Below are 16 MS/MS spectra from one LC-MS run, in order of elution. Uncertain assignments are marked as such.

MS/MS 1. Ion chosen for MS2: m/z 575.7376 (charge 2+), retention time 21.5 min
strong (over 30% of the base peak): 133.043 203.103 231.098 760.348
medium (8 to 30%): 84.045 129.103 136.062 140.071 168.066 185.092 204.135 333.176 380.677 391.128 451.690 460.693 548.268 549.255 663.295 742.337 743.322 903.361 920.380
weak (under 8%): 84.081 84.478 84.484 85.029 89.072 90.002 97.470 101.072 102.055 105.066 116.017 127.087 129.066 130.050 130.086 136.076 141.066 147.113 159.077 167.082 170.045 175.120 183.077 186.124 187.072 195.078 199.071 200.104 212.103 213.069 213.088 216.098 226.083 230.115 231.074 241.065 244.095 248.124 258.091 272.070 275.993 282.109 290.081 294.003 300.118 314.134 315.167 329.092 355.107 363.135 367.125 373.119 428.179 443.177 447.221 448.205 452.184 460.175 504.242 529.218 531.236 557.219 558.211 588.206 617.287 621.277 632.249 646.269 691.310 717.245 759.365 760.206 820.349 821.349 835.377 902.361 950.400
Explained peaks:
y1 +K: 147.113
y2 +G: 204.135
y3 +E: 333.176
y4 +N(+0.98): 448.205
y5 +T: 549.255
y6 +N: 663.295
y7 +P: 760.348
y7++: 380.677
y8 +C(+57.02): 920.380
y8++: 460.693
b2 +TE: 231.098
b3 +C(+57.02): 391.128
y1-H2O: 129.103
y1-NH3: 130.086
y2-H2O: 186.124
y3-H2O: 315.167
y5-H2O: 531.236
y6-NH3: 646.269
y7-H2O: 742.337
y7-NH3: 743.322
y8-H2O: 902.361
y8-H2O++: 451.690
y8-NH3++: 452.184
b2-H2O: 213.088
b3-H2O: 373.119
a2: 203.103
a3: 363.135
int(EG-CO): 159.077
int(EG): 187.072
int(PN): 212.103
int(NT): 216.098
int(C(+57.02)P): 258.091
int(EC(+57.02)-H2O): 272.070
int(EC(+57.02)): 290.081
int(PNTN(+0.98)): 428.179
int(PNTN(+0.98)E): 557.219
E-H2O immonium: 84.045
K-NH3 immonium: 84.081
E immonium: 102.055
C(cam) immonium: 133.043
What it could be:
  TEC(+57.02)PNTN(+0.98)EGK (70%)
  TEC(+57.02)PN(+0.98)TNEGK (25%)

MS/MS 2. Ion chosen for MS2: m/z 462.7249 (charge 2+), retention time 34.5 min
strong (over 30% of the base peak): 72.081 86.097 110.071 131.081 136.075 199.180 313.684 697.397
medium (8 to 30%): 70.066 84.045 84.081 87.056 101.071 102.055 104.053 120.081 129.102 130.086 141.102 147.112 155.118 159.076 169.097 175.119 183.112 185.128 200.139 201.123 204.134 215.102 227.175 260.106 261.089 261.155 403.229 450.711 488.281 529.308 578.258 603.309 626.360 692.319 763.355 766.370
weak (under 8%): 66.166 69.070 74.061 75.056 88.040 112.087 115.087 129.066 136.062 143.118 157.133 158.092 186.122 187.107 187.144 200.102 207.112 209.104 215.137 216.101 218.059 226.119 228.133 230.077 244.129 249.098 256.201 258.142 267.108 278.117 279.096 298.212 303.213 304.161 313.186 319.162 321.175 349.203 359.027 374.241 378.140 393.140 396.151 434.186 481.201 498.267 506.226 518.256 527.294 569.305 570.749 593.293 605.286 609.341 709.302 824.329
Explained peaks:
y1 +K: 147.112
y2 +N: 261.155
y3 +L: 374.241
y4 +N: 488.281
y5 +D: 603.309
y6 +Y: 766.370
b2 +SA: 159.076
y1-H2O: 129.102
y1-NH3: 130.086
y2-NH3: 244.129
a2: 131.081
int(YDN): 393.140
int(YDNL): 506.226
K-NH3 immonium: 84.081
L/I immonium: 86.097
N immonium: 87.056
D immonium: 88.040
Y immonium: 136.075
What it could be:
  SAYDNLNK (90%)
Molecular formula: C39H61N11O15 | Mass error: +0.4 ppm | Order taken from the database: S1-A2

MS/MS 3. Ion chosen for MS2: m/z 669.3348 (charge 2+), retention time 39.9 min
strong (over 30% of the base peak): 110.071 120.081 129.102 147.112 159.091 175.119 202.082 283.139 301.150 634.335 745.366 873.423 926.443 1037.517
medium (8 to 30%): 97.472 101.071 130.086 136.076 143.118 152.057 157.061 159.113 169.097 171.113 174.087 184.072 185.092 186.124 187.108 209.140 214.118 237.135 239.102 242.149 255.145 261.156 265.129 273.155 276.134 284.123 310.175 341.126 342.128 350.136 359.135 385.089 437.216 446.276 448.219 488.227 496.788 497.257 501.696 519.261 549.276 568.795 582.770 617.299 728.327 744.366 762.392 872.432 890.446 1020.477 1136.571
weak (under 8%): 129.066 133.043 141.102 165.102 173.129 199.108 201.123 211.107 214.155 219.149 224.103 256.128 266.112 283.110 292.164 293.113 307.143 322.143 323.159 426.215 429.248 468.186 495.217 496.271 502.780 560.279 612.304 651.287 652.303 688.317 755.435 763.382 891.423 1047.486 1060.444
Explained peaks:
y1 +K: 147.112
y2 +N: 261.156
y3 +K(+57.02): 446.276
y5 +GM: 634.335
y6 +Q: 762.392
y7 +Q: 890.446
y8 +F: 1037.517
y8++: 519.261
y9 +V: 1136.571
y9++: 568.795
y10++ +S: 612.304
b2 +NS: 202.082
b3 +V: 301.150
b4 +F: 448.219
y1-H2O: 129.102
y1-NH3: 130.086
y3-NH3: 429.248
y4-NH3: 560.279
y5-NH3: 617.299
y6-NH3: 745.366
y7-NH3: 873.423
y7-NH3++: 437.216
y8-NH3: 1020.477
b2-H2O: 184.072
b3-H2O: 283.139
b3-NH3: 284.123
a2: 174.087
a3: 273.155
int(SV-CO): 159.113
int(SV-H2O): 169.097
int(SV): 187.108
int(FQ): 276.134
int(GMK(+57.02)N): 488.227
Q immonium: 101.071
F immonium: 120.081
What it could be:
  NSVFQQGMK(+57.02)NK (75%)

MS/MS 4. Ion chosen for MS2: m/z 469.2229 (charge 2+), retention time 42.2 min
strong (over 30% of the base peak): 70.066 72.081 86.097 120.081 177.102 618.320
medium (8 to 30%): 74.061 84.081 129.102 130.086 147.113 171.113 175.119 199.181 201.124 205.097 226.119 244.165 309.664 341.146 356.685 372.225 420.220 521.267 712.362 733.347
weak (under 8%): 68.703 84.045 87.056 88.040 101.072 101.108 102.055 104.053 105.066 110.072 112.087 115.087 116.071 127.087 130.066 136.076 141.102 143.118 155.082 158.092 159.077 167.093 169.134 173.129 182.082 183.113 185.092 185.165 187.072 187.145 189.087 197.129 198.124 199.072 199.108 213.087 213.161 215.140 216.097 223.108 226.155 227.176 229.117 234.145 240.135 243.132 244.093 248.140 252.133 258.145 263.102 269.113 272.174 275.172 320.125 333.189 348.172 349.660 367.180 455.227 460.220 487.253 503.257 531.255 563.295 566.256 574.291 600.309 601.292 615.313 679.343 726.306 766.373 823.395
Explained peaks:
y1 +R: 175.119
y3 +SA: 333.189
y4 +S: 420.220
y5 +T: 521.267
y6 +P: 618.320
y6++: 309.664
y7 +D: 733.347
y7++: 367.180
b2 +GF: 205.097
b3 +D: 320.125
y1-NH3: 158.092
y5-H2O: 503.257
y5-H2O++: 252.133
y6-H2O: 600.309
y6-NH3: 601.292
a2: 177.102
precursor-H2O++: 460.220
P immonium: 70.066
T immonium: 74.061
D immonium: 88.040
R-NH3 immonium: 112.087
F immonium: 120.081
What it could be:
  GFDPTSSAR (99%)
Molecular formula: C39H60N12O15 | Mass error: +1.2 ppm | Order taken from the database: G1-F2, S7-A8

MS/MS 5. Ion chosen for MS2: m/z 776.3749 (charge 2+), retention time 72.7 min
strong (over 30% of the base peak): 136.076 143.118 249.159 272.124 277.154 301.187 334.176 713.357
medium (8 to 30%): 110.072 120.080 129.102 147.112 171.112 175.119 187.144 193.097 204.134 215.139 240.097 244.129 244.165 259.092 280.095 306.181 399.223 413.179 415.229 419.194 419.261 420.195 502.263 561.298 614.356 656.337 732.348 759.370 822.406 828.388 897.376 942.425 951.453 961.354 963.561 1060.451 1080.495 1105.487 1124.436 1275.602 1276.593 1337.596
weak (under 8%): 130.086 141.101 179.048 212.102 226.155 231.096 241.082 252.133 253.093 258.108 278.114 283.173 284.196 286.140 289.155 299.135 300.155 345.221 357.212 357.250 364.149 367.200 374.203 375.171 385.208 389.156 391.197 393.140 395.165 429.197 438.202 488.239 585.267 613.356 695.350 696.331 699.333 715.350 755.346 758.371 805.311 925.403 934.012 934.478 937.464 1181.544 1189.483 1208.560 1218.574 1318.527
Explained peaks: no assignments
What it could be: unassigned

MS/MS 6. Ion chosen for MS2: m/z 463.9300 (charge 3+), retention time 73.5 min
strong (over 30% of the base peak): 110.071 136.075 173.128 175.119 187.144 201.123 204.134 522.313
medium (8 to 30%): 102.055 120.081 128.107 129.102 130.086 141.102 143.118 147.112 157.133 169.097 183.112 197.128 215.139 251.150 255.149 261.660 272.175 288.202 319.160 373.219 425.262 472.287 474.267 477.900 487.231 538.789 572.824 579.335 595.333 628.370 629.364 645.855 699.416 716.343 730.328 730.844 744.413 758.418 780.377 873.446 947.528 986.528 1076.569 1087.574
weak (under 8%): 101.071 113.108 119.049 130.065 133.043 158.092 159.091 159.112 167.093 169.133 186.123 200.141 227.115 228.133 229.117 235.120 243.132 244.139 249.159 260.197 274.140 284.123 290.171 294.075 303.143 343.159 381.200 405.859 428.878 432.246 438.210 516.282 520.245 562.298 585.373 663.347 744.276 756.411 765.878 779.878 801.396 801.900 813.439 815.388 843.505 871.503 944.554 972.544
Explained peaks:
y1 +K: 147.112
y2 +D(+57.02): 319.160
y3 +I: 432.246
y5 +PV: 628.370
y7 +YR: 947.528
y7++: 474.267
y8 +E: 1076.569
y8++: 538.789
y9++ +L: 595.333
y10++ +T: 645.855
b2 +VT: 201.123
y1-H2O: 129.102
y1-NH3: 130.086
b2-H2O: 183.112
a2: 173.128
int(LEYR): 562.298
E immonium: 102.055
Y immonium: 136.075
What it could be:
  VTLEYRPVID(+57.02)K (75%)

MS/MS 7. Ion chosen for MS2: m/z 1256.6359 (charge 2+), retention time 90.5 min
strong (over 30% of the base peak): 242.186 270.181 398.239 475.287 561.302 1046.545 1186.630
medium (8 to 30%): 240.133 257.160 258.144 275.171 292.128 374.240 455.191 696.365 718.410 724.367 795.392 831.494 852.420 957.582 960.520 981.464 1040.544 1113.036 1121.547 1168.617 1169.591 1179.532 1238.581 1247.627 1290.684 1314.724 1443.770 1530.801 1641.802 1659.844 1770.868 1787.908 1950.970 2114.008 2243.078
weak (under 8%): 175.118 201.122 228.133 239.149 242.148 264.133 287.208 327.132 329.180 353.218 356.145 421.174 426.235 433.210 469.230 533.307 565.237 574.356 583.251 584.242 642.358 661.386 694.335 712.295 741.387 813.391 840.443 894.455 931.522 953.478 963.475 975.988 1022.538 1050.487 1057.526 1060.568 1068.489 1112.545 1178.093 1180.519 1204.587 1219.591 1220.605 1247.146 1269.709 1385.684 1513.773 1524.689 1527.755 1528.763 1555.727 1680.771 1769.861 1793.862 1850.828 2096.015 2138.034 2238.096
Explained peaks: no assignments
What it could be: no peptide assigned

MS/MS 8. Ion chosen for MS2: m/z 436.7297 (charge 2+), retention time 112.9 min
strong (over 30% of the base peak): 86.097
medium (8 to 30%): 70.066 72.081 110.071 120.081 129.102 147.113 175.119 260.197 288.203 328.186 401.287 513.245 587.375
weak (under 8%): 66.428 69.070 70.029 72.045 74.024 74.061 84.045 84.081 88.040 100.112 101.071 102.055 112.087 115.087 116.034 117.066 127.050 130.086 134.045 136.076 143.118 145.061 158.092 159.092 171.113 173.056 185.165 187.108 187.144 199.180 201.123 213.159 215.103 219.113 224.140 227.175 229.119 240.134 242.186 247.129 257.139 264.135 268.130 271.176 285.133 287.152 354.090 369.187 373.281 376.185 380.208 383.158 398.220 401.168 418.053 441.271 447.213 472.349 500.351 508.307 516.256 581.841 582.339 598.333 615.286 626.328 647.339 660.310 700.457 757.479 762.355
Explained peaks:
y1 +D: 134.045
y2 +I: 247.129
b2 +HF: 285.133
b3 +L: 398.220
b4 +D: 513.245
b5 +I: 626.328
y1-H2O: 116.034
y2-H2O: 229.119
b3-H2O: 380.208
a2: 257.139
a5: 598.333
int(FLD): 376.185
L/I immonium: 86.097
D immonium: 88.040
H immonium: 110.071
F immonium: 120.081
What it could be:
  HFLDIID (35%)

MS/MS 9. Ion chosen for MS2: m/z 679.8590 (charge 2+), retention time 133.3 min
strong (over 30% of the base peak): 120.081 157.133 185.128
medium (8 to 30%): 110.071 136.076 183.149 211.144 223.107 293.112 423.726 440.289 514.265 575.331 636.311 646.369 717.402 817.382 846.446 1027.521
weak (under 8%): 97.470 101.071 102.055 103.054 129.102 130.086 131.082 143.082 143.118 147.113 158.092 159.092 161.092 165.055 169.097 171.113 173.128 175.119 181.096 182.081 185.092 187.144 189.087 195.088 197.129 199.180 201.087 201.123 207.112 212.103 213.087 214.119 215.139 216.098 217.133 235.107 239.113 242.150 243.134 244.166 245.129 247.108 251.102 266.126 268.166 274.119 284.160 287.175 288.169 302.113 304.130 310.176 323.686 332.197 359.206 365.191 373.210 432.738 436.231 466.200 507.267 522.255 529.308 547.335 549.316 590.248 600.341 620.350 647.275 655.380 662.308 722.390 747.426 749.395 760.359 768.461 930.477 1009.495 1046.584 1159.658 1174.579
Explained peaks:
y1 +Y: 182.081
y5: 590.248
y6 +G: 647.275
y7 +L: 760.359
y8 +G: 817.382
y9 +L: 930.477
y10 +P: 1027.521
y10++: 514.265
y11 +F: 1174.579
b2 +AL: 185.128
b3 +F: 332.197
y2-H2O: 293.112
a2: 157.133
int(GHA): 266.126
int(PLG): 268.166
int(GLGH): 365.191
int(PLGLGH): 575.331
E immonium: 102.055
H immonium: 110.071
F immonium: 120.081
Y immonium: 136.076
What it could be:
  ALFPLGLGHAAEY (99%)
Molecular formula: C65H95N15O17 | Mass error: +0.3 ppm | Order taken from the database: A1-L2, H9-E12

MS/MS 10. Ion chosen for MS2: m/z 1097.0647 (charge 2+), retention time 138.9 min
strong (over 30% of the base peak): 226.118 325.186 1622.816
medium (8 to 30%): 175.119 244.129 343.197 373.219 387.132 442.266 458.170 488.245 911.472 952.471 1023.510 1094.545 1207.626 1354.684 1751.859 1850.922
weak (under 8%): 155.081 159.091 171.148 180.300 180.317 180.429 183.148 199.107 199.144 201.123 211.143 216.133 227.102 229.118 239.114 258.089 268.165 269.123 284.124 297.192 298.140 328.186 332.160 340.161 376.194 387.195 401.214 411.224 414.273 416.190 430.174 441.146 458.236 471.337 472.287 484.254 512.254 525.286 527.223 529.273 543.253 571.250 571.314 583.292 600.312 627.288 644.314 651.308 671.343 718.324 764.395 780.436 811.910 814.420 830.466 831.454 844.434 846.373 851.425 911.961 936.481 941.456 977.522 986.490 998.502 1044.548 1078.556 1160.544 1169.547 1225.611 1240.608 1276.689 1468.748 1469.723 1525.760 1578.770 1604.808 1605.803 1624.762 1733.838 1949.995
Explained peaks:
y1 +R: 175.119
y3 +PE: 401.214
y4 +S: 488.245
y5 +Y: 651.308
y6 +L: 764.395
y7 +S: 851.425
y8 +T: 952.471
y9 +A: 1023.510
y10 +A: 1094.545
y11 +I: 1207.626
y13 +NF: 1468.748
y14 +G: 1525.760
y15 +P: 1622.816
y15++: 811.910
y16 +E: 1751.859
y17 +V: 1850.922
y18 +V: 1949.995
b2 +(+57.02)-VS: 244.129
b3 +V: 343.197
b4 +V: 442.266
b9: 986.490
y15-H2O: 1604.808
y16-H2O: 1733.838
b2-H2O: 226.118
b3-H2O: 325.186
a2: 216.133
a4: 414.273
int(PG): 155.081
int(VV-CO): 171.148
int(EP-CO): 199.107
int(VV): 199.144
int(SL): 201.123
int(EP): 227.102
int(VE): 229.118
int(PGN): 269.123
int(EPG): 284.124
int(VVE): 328.186
int(PGNF): 416.190
int(PGNFI): 529.273
int(PGNFIA): 600.312
y15-H2O isotope: 1605.803
What it could be:
  (+57.02)-VSVVEPGNFIAATSLYSPER (75%)

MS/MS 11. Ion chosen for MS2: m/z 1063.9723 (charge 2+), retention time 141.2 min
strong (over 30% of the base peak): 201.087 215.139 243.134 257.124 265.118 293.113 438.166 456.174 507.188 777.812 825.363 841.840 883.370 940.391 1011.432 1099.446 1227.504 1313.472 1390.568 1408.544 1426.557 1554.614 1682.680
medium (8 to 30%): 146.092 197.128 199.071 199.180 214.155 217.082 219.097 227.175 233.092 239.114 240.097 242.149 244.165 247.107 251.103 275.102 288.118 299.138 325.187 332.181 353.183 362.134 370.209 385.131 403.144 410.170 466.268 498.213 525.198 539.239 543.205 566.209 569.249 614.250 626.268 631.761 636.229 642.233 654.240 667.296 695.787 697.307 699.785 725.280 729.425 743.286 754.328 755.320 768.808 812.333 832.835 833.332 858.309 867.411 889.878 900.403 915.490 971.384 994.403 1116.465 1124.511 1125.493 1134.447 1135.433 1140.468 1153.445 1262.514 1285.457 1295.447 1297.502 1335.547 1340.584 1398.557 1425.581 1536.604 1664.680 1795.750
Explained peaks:
y2 +EA: 219.097
y3 +L: 332.181
b2 +EY: 293.113
b3 +Y: 456.174
b4 +S: 543.205
b6 +EA: 743.286
b7 +D: 858.309
b10 +ASH: 1153.445
b11 +C(+57.02): 1313.472
b12 +I: 1426.557
b13 +Q: 1554.614
b13++: 777.812
b14 +Q: 1682.680
b14++: 841.840
b15 +I: 1795.750
y2-H2O: 201.087
b2-H2O: 275.102
b3-H2O: 438.166
b4-H2O: 525.198
b5-H2O: 654.240
b6-H2O: 725.280
b10-H2O: 1135.433
b12-H2O: 1408.544
b13-H2O: 1536.604
b13-H2O++: 768.808
b14-H2O++: 832.835
b14-NH3++: 833.332
a2: 265.118
a12: 1398.557
int(SE-H2O): 199.071
int(IL-CO): 199.180
int(IQ-CO): 214.155
int(LE-CO): 215.139
int(SE): 217.082
int(IL): 227.175
int(YS-H2O): 233.092
int(IQ): 242.149
int(LE): 243.134
int(YS): 251.103
int(QQ): 257.124
int(SEA): 288.118
int(IQQ): 370.209
int(SHC(+57.02)): 385.131
int(SEAD): 403.144
int(SHC(+57.02)I): 498.213
int(HC(+57.02)IQ): 539.239
What it could be:
  EYYSEADASHC(+57.02)IQQILEA (99%)
Molecular formula: C91H135N23O34S | Mass error: +1.8 ppm | Order taken from the database: E1-Y2, E5-A6, A8-H10, E17-A18

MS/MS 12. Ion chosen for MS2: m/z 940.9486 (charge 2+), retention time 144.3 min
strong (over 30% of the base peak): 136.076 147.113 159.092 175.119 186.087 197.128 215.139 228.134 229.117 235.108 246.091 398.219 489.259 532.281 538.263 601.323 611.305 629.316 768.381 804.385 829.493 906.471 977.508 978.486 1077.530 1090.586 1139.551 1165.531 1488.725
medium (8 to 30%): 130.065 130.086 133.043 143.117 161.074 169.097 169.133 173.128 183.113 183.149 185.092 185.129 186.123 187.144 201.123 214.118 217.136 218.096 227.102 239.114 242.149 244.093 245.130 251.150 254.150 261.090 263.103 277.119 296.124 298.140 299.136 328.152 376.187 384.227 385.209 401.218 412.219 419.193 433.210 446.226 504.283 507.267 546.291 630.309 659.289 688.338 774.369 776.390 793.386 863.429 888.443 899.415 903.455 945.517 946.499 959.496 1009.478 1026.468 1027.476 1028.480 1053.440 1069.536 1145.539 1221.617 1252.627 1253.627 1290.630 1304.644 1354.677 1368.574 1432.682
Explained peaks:
y1 +K: 147.113
y7: 776.390
y8 +S: 863.429
y10 +VD: 1077.530
y12 +NI: 1304.644
y14 +PS: 1488.725
b2 +(+57.02)-MG: 246.091
b7: 804.385
b8 +V: 903.455
y1-NH3: 130.086
y6-NH3: 688.338
a1: 161.074
a2: 218.096
What it could be:
  (+57.02)-MGFPSNIVDSAAENMIK (70%)

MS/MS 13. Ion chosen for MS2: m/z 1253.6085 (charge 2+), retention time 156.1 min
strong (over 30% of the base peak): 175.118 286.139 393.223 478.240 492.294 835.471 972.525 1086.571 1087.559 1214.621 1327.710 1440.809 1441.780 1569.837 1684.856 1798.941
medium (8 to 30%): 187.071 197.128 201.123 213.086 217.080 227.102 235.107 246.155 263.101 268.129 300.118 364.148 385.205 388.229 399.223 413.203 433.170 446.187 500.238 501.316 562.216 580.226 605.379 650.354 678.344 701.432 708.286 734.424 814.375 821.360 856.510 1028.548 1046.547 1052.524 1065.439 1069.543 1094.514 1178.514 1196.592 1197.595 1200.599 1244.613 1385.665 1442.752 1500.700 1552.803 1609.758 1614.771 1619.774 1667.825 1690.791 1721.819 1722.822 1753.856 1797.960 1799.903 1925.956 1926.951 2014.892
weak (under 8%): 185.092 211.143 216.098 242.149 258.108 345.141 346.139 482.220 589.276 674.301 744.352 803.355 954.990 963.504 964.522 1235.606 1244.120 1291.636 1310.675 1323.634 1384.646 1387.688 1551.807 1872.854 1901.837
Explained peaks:
y1 +R: 175.118
y2 +A: 246.155
y3 +F: 393.223
y4 +V: 492.294
y5 +I: 605.379
y6 +E: 734.424
y7 +T: 835.471
y8 +H: 972.525
y9 +N: 1086.571
y10 +Q: 1214.621
y11 +L: 1327.710
y12 +I: 1440.809
y13 +E: 1569.837
y14 +D: 1684.856
y15 +I: 1797.960
y16++ +Q: 963.504
b2 +DF: 263.101
b3 +T: 364.148
b5 +SE: 580.226
b6 +Q: 708.286
b7 +I: 821.360
b9 +DE: 1065.439
b10 +I: 1178.514
y9-NH3: 1069.543
y10-NH3: 1197.595
y11-NH3: 1310.675
y13-H2O: 1551.807
y13-NH3: 1552.803
y14-NH3: 1667.825
y16-NH3++: 954.990
b3-H2O: 346.139
b4-H2O: 433.170
b5-H2O: 562.216
b7-H2O: 803.355
a2: 235.107
precursor-H2O++: 1244.120
precursor-NH3++: 1244.613
int(SE): 217.080
int(QI): 242.149
int(EQ): 258.108
int(SEQ): 345.141
int(TSEQ): 446.187
What it could be:
  DFTSEQIDEILQNHTEIVFAR as its M+1 isotope (90%)
Molecular formula: C110H169N29O38 | Order taken from the database: D1-F2, S4-E5

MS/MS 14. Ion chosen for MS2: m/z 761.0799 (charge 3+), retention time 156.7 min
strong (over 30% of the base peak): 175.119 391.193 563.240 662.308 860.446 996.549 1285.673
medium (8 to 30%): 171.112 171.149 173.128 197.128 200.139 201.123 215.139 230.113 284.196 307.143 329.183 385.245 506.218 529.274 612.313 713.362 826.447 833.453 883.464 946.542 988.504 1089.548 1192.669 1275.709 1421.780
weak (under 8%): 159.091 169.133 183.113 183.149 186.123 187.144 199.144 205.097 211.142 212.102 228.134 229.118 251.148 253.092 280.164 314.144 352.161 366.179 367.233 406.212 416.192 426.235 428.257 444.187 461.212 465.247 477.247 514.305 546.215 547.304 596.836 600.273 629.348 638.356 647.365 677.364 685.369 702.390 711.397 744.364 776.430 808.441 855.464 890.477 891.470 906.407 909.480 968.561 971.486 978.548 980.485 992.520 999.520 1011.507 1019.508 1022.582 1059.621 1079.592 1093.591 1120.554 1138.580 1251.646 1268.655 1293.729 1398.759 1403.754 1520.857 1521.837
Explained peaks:
y1 +R: 175.119
y3 +TN(+0.98): 391.193
y4 +D: 506.218
y5 +G: 563.240
y6 +V: 662.308
y8 +VV: 860.446
y9 +Q: 988.504
y10 +T: 1089.548
y12 +PV: 1285.673
y13 +L: 1398.759
y18++: 999.520
b2 +GL: 171.112
b3 +L: 284.196
b4 +T: 385.245
b8: 883.464
b9 +L: 996.549
b10 +P: 1093.591
b10++: 547.304
b11 +V: 1192.669
b11++: 596.836
b12 +T: 1293.729
b12++: 647.365
b13 +Q: 1421.780
b13++: 711.397
b14 +V: 1520.857
y5-NH3: 546.215
y9-NH3: 971.486
y12-NH3: 1268.655
b4-H2O: 367.233
b5-H2O: 514.305
b9-H2O: 978.548
b12-H2O: 1275.709
b12-H2O++: 638.356
b13-H2O: 1403.754
b13-H2O++: 702.390
int(PV-CO): 169.133
int(VV-CO): 171.149
int(VT-CO): 173.128
int(VT-H2O): 183.113
int(LP-CO): 183.149
int(LT-CO): 187.144
int(PV): 197.128
int(VV): 199.144
int(QV-CO): 200.139
int(VT): 201.123
int(LP): 211.142
int(TQ-H2O): 212.102
int(LT): 215.139
int(QV): 228.134
int(TQ): 230.113
int(HL): 251.148
int(DH): 253.092
int(VTQ): 329.183
int(VDH): 352.161
int(DHL): 366.179
int(PVTQ): 426.235
int(VDHL): 465.247
What it could be:
  GLLTFVDHLPVTQVVVGDTN(+0.98)R (98%)
Molecular formula: C102H165N27O32 | Mass error: +2.8 ppm | Order taken from the database: G1-L2, F5-H8, T19-N20

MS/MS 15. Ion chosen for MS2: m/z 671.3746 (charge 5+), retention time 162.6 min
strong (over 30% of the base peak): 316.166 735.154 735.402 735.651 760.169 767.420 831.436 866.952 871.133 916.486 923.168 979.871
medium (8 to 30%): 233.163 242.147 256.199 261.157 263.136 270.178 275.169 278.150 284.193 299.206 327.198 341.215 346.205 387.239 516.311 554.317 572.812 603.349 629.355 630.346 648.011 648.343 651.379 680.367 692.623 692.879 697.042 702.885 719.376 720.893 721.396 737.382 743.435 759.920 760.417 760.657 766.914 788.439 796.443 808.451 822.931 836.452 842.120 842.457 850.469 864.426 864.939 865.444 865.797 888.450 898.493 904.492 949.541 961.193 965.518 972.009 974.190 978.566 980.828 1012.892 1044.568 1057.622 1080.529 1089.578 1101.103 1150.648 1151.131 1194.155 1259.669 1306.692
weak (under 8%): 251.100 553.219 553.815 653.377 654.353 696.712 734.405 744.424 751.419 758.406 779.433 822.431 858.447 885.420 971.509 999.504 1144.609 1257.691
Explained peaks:
y3 +GAK: 275.169
y4 +A: 346.205
y6 +GL: 516.311
y9 +GGL: 743.435
y12 +NMR: 1144.609
y12++: 572.812
y13 +L: 1257.691
y13++: 629.355
y14++ +F: 702.885
y15++ +Q: 766.914
y16++ +E: 831.436
y17++ +A: 866.952
y18++ +V: 916.486
y20++ +KQ: 1044.568
y20+++: 696.712
y21++ +L: 1101.103
y21+++: 734.405
y22++ +V: 1150.648
y22+++: 767.420
y23++ +S: 1194.155
y23+++: 796.443
y24+++ +H: 842.120
y25+++ +S: 871.133
y27+++ +GV: 923.168
y29+++ +GL: 979.871
y30+++ +V: 1012.892
b3 +MAL: 316.166
b10: 965.518
y15-NH3++: 758.406
y16-H2O++: 822.431
y16-NH3++: 822.931
y17-NH3++: 858.447
y19-H2O++: 971.509
y19-NH3++: 972.009
int(FL-CO): 233.163
int(GLA): 242.147
int(FL): 261.157
int(LVG): 270.178
int(ALV): 284.193
int(VGLG): 327.198
int(ALVG): 341.215
y20+++ isotope: 697.042
y24+++ isotope: 842.457
What it could be:
  MALVGLGVSHSVLKQVAEQFLNMRGGLGLAGAK as its M+1 isotope (99%)
Molecular formula: C148H251N43O41S2 | Order taken from the database: M1-L3, G5-L6, G7-V8, K14-Q15, N22-R24, G25-L27, G28-L29, G31-K33

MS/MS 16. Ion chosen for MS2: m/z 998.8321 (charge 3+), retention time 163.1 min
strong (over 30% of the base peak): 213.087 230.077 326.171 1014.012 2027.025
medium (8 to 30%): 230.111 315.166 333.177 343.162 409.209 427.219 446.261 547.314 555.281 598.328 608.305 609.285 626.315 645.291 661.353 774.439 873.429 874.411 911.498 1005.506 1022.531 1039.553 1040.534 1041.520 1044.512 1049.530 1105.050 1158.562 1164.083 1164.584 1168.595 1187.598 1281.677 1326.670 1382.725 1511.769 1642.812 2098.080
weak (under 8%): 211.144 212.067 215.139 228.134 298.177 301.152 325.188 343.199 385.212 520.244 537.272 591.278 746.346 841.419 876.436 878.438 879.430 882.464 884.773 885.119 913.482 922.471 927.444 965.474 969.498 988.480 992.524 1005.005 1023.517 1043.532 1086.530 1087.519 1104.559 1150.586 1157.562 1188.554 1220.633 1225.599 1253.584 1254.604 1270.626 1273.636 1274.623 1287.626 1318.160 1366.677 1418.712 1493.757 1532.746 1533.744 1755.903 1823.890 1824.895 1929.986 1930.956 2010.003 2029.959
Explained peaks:
y3 +EGK: 333.177
y4 +L: 446.261
y5 +T: 547.314
y6 +N: 661.353
y7 +L: 774.439
y8 +H: 911.498
y9 +Q: 1039.553
y10 +E: 1168.595
y11 +L: 1281.677
y12 +T: 1382.725
y13 +E: 1511.769
y14 +M: 1642.812
y15 +L: 1755.903
y15++: 878.438
y17 +SS: 1929.986
y17++: 965.474
y18 +P: 2027.025
y18++: 1014.012
y19 +A: 2098.080
y19++: 1049.530
y21++ +TQ: 1164.083
y22++ +L: 1220.633
y24++ +PD: 1326.670
y24+++: 884.773
y25+++ +I: 922.471
b2 +(+57.02)-GD: 230.077
b3 +I: 343.162
y9-NH3: 1022.531
y10-H2O: 1150.586
y13-H2O: 1493.757
y16-H2O: 1824.895
y18-NH3: 2010.003
y18-H2O++: 1005.005
y18-NH3++: 1005.506
y19-H2O++: 1040.534
y20-H2O++: 1104.559
y20-NH3++: 1105.050
y24-NH3++: 1318.160
b2-H2O: 212.067
b8-H2O: 879.430
b21-H2O++: 1158.562
a3: 315.166
int(IP): 211.144
int(PD): 213.087
int(LT): 215.139
int(LN): 228.134
int(TQA): 301.152
int(LTQ-H2O): 325.188
int(DIP): 326.171
int(LTQ): 343.199
int(PSSL): 385.212
int(PDLT): 427.219
int(PDLTQ): 555.281
int(PDLTQA): 626.315
int(PSSLME): 645.291
y21++ isotope: 1164.584
What it could be:
  (+57.02)-GDIPDLTQAPSSLMETLEQHLNTLEGK (70%)

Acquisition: The analysed material came from Mus musculus. Sample details: genotype: wild type. The proteins had been digested by trypsin. Mass spectrometer: Q Exactive Plus. Fragmentation method: HCD.